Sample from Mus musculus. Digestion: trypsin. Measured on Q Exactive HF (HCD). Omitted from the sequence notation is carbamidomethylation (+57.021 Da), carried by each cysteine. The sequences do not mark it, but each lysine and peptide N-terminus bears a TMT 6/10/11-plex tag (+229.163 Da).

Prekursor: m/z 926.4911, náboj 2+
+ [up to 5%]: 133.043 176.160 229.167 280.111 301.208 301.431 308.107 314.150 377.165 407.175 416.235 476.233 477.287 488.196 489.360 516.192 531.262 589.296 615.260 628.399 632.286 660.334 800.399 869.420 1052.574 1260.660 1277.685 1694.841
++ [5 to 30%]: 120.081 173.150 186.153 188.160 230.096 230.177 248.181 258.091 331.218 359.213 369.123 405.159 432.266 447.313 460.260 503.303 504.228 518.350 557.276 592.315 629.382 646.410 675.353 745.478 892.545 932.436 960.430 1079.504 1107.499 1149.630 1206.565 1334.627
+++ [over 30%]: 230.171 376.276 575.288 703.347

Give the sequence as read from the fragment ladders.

Given a precursor m/z of 926.4911 and a charge of 2+, the neutral mass equals 1850.968 Da.

y series, read from the C-terminus, beginning at water plus a proton (19.018):
y1 376.276: +357.258 = K(+229.16)
y2 447.313: +71.037 = A
y3 518.350: +71.037 = A
y4 646.410: +128.060 = Q
y5 745.478: +99.068 = V
y6 892.545: +147.067 = F
y7 1052.574: +160.029 = C(+57.02)
y8 1149.630: +97.056 = P
y9 1277.685: +128.055 = Q
Gap from the last y ion to MH+: 574.29 = residues left unassigned

b-ion series, N-terminus onward, starting at 1.007 (a proton):
b1 359.213: +358.206 = E with the terminal +229.16
b2 460.260: +101.047 = T
b3 575.288: +115.028 = D
b4 703.347: +128.059 = Q
b5 800.399: +97.052 = P
b6 960.430: +160.031 = C(+57.02)
b7 1107.499: +147.069 = F
b8 1206.565: +99.066 = V
b9 1334.627: +128.062 = Q
Remaining mass between the last b ion and MH+ - H2O: 499.34 = residues left unassigned

The matched sequence, ETDQPCFVQAAK, has a theoretical mass of 1850.960 Da.

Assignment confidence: 0.99
Fragment assignments:
- y1, 376.276
- y2, 447.313
- y3, 518.350
- y4, 646.410
- y5, 745.478
- y6, 892.545
- y7, 1052.574
- y8, 1149.630
- y9, 1277.685
- b1, 359.213
- b2, 460.260
- b3, 575.288
- b4, 703.347
- b5, 800.399
- b6, 960.430
- b7, 1107.499
- b8, 1206.565
- b9, 1334.627
- y4-H2O, 628.399
- y4-NH3, 629.382
- y9-NH3, 1260.660
- b3-H2O, 557.276
- a1, 331.218
- a2, 432.266
- a4, 675.353
- a6, 932.436
- a7, 1079.504
- internal PC-CO, 230.096
- internal PC, 258.091
- internal CF-CO, 280.111
- internal CF, 308.107
- internal PCF, 405.159
- internal CFV, 407.175
- internal PCFV, 504.228
- internal PCFVQ, 632.286
- immonium F, 120.081
- immonium C(cam), 133.043
- whole tag, 230.171